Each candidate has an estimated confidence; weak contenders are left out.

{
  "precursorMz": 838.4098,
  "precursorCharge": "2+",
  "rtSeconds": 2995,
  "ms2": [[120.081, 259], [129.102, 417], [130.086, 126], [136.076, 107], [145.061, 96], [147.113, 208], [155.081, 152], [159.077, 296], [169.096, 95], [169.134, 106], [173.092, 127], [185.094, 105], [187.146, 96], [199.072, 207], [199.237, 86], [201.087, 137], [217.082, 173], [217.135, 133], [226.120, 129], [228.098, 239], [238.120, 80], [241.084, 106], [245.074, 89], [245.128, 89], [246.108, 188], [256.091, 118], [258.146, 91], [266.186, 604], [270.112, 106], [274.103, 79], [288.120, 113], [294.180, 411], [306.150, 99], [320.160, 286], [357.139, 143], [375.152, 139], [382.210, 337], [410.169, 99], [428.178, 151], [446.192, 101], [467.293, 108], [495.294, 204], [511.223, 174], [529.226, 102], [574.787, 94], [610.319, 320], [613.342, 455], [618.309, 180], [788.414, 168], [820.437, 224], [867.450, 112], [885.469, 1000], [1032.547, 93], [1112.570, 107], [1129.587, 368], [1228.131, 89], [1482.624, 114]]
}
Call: TGSEATPFPGLNIDEK
ID confidence: 99%
PTMs: none
Formula: C73H114N18O27
Backbone bonds with an ion: 10 of 15
Observed mass: 1674.805 Da
Order not shown by the fragments: T1-G2, G10-L11, N12-E15
Fragment matches: 120.081 -> immonium F, 129.102 -> y1-H2O, 130.086 -> y1-NH3, 147.113 -> y1, 159.077 -> b2, 228.098 -> b3-H2O, 246.108 -> b3, 256.091 -> int. GSE-H2O, 258.146 -> y2-H2O, 274.103 -> int. GSE, 288.120 -> int. SEA, 357.139 -> b4-H2O, 375.152 -> b4, 382.210 -> int. PGLN, 428.178 -> b5-H2O, 446.192 -> b5, 495.294 -> int. PGLNI, 529.226 -> b6-H2O, 610.319 -> int. PGLNID, 618.309 -> y5, 788.414 -> y7, 867.450 -> y8-H2O, 885.469 -> y8, 1032.547 -> y9, 1112.570 -> y10-NH3, 1129.587 -> y10

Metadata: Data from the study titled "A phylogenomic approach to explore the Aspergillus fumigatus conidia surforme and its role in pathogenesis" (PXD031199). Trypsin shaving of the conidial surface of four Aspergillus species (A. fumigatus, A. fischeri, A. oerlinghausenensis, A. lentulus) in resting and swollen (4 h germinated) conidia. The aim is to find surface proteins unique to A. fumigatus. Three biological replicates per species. Sample details: material: conidial surface peptides (trypsin shaving); medium: potato dextrose agar. The peptides result from digestion with trypsin. Mass spectrometer: Q Exactive HF.